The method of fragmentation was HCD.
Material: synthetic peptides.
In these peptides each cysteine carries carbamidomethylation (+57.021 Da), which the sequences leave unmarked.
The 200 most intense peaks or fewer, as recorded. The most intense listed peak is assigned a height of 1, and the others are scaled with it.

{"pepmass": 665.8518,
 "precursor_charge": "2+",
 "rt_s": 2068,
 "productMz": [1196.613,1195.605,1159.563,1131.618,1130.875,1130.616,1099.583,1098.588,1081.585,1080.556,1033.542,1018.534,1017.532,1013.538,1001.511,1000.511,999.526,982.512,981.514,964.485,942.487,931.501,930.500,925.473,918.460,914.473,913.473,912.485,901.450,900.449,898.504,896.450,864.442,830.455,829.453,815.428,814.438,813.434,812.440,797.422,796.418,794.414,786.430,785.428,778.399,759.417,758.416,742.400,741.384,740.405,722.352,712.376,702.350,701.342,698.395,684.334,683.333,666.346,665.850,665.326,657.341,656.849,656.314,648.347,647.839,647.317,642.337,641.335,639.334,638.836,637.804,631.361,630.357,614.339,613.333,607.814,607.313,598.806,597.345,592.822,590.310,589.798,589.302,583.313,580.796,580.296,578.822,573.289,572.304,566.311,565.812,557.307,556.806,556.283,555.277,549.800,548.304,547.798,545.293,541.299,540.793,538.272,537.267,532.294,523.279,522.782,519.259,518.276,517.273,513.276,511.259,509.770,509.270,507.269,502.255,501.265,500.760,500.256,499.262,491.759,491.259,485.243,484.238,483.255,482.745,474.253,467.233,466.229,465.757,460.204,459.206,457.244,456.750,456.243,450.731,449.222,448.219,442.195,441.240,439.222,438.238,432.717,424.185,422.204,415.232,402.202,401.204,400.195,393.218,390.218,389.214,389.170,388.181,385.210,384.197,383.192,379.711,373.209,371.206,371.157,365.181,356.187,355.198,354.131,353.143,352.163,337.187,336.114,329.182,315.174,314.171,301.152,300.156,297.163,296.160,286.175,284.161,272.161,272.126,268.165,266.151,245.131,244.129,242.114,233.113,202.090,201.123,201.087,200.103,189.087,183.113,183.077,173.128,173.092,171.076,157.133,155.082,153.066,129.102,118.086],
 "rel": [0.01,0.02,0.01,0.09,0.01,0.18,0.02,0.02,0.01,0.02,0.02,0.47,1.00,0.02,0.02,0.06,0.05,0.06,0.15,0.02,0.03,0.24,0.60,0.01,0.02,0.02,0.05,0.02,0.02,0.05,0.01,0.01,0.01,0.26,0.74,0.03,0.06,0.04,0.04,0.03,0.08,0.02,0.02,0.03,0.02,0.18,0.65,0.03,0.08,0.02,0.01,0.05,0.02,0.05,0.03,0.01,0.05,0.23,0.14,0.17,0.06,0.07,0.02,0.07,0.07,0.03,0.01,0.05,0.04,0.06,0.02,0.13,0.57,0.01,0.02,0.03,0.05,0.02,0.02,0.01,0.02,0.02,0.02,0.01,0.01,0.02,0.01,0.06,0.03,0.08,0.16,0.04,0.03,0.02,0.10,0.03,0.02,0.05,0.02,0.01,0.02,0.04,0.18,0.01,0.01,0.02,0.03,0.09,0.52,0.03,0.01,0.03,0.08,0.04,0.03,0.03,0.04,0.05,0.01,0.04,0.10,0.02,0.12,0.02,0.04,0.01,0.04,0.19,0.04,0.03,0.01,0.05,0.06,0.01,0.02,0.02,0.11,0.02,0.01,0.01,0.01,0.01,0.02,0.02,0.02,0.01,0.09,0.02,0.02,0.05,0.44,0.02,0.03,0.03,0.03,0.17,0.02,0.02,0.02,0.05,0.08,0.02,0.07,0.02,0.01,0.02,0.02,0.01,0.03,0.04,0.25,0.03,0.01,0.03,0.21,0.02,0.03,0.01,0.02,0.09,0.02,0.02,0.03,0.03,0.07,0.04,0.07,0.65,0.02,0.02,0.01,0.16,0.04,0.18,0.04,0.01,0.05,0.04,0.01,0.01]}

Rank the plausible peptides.
EALSTAQLQRDV (confident)

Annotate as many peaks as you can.
y1 at 118.09 | int(ST-H2O) at 171.08 | a2 at 173.09 | int(LS-CO) at 173.13 | b2-H2O at 183.08 | int(LS-H2O) at 183.11 | int(ST) at 189.09 | int(AQ) at 200.10 | b2 at 201.09 | int(LS) at 201.12 | b2 13C at 202.09 | y2 at 233.11 | int(ALS) at 272.16 | a3 at 286.18 | b3-H2O at 296.16 | b3-H2O 13C at 297.16 | int(TAQ) at 301.15 | b3 at 314.17 | b3 13C at 315.17 | y3-H2O at 371.21 | a4 at 373.21 | y6^2+ at 379.71 | b4-H2O at 383.19 | b4-H2O 13C at 384.20 | int(STAQ) at 388.18 | y3 at 389.21 | y3 13C at 390.22 | int(QRD) at 400.20 | b4 at 401.20 | y7^2+ at 415.23 | y8-H2O^2+ at 456.75 | y8-NH3^2+ at 457.24 | y8^2+ at 465.76 | a5 at 474.25 | b5-H2O at 484.24 | b5-H2O 13C at 485.24 | y4-H2O at 499.26 | b5 at 502.26 | y9^2+ at 509.27 | y9^2+ 13C at 509.77 | int(LQRD) at 513.28 | y4 at 517.27 | y4 13C at 518.28 | b10-H2O^2+ at 540.79 | b10-H2O^2+ 13C at 541.30 | a6 at 545.29 | b10^2+ at 549.80 | b6-H2O at 555.28 | b6-H2O 13C at 556.28 | y10-H2O^2+ at 556.81 | y10-H2O^2+ 13C at 557.31 | y10^2+ at 565.81 | y10^2+ 13C at 566.31 | b6 at 573.29 | y11-NH3^2+ at 592.82 | b11^2+ at 607.31 | b11^2+ 13C at 607.81 | y5-NH3 at 613.33 | y5-NH3 13C at 614.34 | y5 at 630.36 | y5 13C at 631.36 | precursor-H2O^2+ at 656.85 | precursor-NH3^2+ at 657.34 | precursor^2+ at 665.85 | b7-H2O at 683.33 | b7-H2O 13C at 684.33 | b7 at 701.34 | b7 13C at 702.35 | y6-H2O at 740.41 | y6-NH3 at 741.38 | y6 at 758.42 | y6 13C at 759.42 | a8 at 786.43 | b8-H2O at 796.42 | b8-H2O 13C at 797.42 | b8 at 814.44 | y7 at 829.45 | y7 13C at 830.46 | y8-H2O at 912.49 | y8-NH3 at 913.47 | y8-NH3 13C at 914.47 | y8 at 930.50 | y8 13C at 931.50 | b9 at 942.49 | y9-H2O at 999.53 | y9-NH3 at 1000.51 | y9-NH3 13C at 1001.51 | y9 at 1017.53 | y9 13C at 1018.53 | b10 at 1098.59 | b10 13C at 1099.58 | y10 at 1130.62 | y10 13C at 1131.62 | b11-H2O at 1195.61 | b11-H2O 13C at 1196.61

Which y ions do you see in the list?
y1, y2, y3, y4, y5, y6, y7, y8, y9 and y10.